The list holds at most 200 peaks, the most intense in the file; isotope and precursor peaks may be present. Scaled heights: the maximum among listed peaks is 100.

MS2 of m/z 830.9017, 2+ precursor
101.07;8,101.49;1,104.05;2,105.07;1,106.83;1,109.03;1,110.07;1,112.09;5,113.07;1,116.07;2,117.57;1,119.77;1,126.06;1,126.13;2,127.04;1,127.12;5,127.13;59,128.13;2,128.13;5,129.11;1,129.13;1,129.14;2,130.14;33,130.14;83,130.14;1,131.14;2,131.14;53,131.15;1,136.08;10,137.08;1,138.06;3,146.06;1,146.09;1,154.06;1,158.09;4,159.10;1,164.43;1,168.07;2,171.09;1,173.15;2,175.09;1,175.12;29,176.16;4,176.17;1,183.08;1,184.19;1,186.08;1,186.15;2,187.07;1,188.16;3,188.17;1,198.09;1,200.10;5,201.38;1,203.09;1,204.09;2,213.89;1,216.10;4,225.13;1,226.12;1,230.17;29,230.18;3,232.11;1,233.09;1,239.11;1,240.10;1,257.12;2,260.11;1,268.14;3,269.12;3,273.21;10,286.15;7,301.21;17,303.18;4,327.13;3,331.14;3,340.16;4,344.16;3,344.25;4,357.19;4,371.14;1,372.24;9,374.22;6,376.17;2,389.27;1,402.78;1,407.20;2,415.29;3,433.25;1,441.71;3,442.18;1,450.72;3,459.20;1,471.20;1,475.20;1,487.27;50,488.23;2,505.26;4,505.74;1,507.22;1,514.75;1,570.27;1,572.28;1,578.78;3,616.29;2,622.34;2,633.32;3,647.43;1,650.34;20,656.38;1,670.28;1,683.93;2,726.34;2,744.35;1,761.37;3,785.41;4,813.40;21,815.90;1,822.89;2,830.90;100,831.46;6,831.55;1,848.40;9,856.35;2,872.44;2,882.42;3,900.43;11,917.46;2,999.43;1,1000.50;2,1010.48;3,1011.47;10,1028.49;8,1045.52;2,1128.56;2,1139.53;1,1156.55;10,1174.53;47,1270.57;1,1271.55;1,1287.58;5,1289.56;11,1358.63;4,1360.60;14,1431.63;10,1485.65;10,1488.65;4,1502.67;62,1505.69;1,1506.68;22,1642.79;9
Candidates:
1) [TMT6plex]-AADYYSQQMAQR (secure)
Mods: a TMT 6/10/11-plex tag on the N-terminus | Calculated monoisotopic mass: 1659.7878 Da | Mass error: +0.6 ppm | Bonds covered: 11 of 11 | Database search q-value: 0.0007 | Source protein: Guanylate-binding protein 6 (GBP6, Q6ZN66) | Residues: 330-341 | Precursor neutral mass: 1659.789 Da
Fragment assignments:
| m/z | ion |
|---|---|
| 101.07 | Imm-Q |
| 104.05 | Imm-M |
| 112.09 | Imm-R-NH3 |
| 126.13 | reporter |
| 127.12 | reporter |
| 127.13 | reporter |
| 128.13 | reporter |
| 128.13 | reporter |
| 129.11 | Imm-R |
| 129.13 | reporter |
| 129.14 | reporter |
| 130.14 | reporter |
| 130.14 | reporter |
| 130.14 | reporter |
| 131.14 | reporter |
| 131.14 | reporter |
| 131.15 | reporter |
| 136.08 | Imm-Y |
| 137.08 | Imm-Y isotope |
| 158.09 | y(1)-NH3 |
| 159.10 | y(1)-NH3 isotope |
| 175.09 | internal MA-CO |
| 175.12 | y(1) |
| 187.07 | internal AD |
| 198.09 | internal SQ-H2O |
| 200.10 | internal AQ |
| 203.09 | internal MA |
| 216.10 | internal SQ |
| 230.17 | intact tag |
| 232.11 | internal QM-CO |
| 257.12 | internal QQ |
| 260.11 | internal QM |
| 273.21 | a(1) |
| 286.15 | y(2)-NH3 |
| 301.21 | b(1) |
| 303.18 | y(2) |
| 331.14 | internal QMA |
| 344.16 | internal SQQ |
| 344.25 | a(2) |
| 357.19 | y(3)-NH3 |
| 372.24 | b(2) |
| 374.22 | y(3) |
| 459.20 | internal QQMA |
| 475.20 | internal SQQM |
| 487.27 | b(3) |
| 488.23 | y(4)-NH3 |
| 505.26 | y(4) |
| 507.22 | internal YSQQ |
| 616.29 | y(5)-NH3 |
| 622.34 | a(4) |
| 633.32 | y(5) |
| 650.34 | b(4) |
| 744.35 | y(6)-NH3 |
| 761.37 | y(6) |
| 785.41 | a(5) |
| 813.40 | b(5) |
| 830.90 | parent^2+ |
| 848.40 | y(7) |
| 872.44 | a(6) |
| 882.42 | b(6)-H2O |
| 900.43 | b(6) |
| 1000.50 | a(7) |
| 1010.48 | b(7)-H2O |
| 1011.47 | y(8) |
| 1028.49 | b(7) |
| 1128.56 | a(8) |
| 1139.53 | b(8)-NH3 |
| 1156.55 | b(8) |
| 1174.53 | y(9) |
| 1270.57 | b(9)-NH3 |
| 1271.55 | y(10)-H2O |
| 1287.58 | b(9) |
| 1289.56 | y(10) |
| 1358.63 | b(10) |
| 1360.60 | y(11) |

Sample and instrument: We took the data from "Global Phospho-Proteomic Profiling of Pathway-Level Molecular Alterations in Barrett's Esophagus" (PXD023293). In terms of species, the sample is from Homo sapiens. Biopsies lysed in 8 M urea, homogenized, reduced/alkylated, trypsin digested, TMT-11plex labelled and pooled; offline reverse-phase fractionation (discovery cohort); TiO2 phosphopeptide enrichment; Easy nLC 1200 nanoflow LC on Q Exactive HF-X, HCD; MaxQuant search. The enzyme used for digestion was trypsin. Analysis was carried out on Q Exactive HF-X. Fragment peaks have been charge-reduced to 1+ wherever their charge could be determined.